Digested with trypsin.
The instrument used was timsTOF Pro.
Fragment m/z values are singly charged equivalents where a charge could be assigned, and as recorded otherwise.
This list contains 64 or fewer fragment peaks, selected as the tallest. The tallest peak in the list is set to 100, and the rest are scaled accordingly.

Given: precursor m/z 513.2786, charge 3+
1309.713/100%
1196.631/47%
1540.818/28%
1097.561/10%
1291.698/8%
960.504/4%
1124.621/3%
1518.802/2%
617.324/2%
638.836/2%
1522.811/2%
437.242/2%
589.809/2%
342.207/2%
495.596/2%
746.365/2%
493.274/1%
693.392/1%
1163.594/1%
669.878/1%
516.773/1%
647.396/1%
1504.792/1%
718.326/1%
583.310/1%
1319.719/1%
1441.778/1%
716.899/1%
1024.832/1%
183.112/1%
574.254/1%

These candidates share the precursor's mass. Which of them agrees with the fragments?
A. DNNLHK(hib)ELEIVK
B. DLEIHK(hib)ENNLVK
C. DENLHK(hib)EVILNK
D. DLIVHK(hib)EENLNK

Option D, DLIVHK(hib)EENLNK. The matched b and y ions number 0 for A, 1 for B, 0 for C and 7 for D.

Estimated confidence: fairly high, 90%
Fragment assignments: 617.324 [y_5] | 746.365 [y_6] | 960.504 [y_7] | 1097.561 [y_8] | 1196.631 [y_9] | 1309.713 [y_10] | 437.242 [y_10+++] | 342.207 [b_3] | 589.809 [y_9-H2O++] | 1291.698 [y_10-H2O] | 516.773 [b_8-H2O++]